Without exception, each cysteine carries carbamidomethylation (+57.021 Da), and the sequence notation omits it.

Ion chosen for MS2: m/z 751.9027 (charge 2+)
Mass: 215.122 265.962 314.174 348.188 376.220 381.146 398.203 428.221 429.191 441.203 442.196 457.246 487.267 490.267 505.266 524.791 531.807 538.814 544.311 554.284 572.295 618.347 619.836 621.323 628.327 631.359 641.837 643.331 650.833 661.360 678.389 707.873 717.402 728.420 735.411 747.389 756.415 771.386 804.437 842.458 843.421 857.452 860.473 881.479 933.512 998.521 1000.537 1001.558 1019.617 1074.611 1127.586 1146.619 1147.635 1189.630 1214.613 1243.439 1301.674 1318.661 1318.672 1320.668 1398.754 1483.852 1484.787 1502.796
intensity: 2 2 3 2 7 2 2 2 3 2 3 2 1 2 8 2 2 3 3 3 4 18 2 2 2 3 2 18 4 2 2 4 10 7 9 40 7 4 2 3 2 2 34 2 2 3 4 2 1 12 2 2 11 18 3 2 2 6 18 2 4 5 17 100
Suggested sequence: ALEDK(+86.04)LELESAAK
Estimated confidence: 0.90
Chemical formula: C65H111N15O25
Theoretical neutral mass: 1501.7876 Da
Precursor error: +2.2 ppm
Intensity explained: 68%
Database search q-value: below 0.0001
From protein: Golgin subfamily A member 4 (Golga4, Q91VW5)
Location: 1639-1651
Taxon: Mus musculus
Order not fixed by the main ion series: A1-L2, A11-K13
Ion assignments:
b3: 314.174
y4: 376.220
y5: 505.266
internal LEDK(+86.04): 572.295
y6: 618.347
b5: 643.331
y11-H2O++: 650.833
y12-NH3++: 707.873
a6: 728.420
y7: 747.389
b6: 756.415
y8-H2O: 842.458
y8: 860.473
y9: 1074.611
b9: 1127.586
y10: 1189.630
b10: 1214.613
y11: 1318.672
precursor: 1502.796

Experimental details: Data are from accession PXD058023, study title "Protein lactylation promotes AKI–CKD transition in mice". Biological source: Mus musculus. Sample conditions: material: kidney. Enzyme: trypsin. The instrument used was timsTOF Pro. These are deconvoluted peaks, so an ion of higher charge, the precursor included, can appear at its 1+ m/z.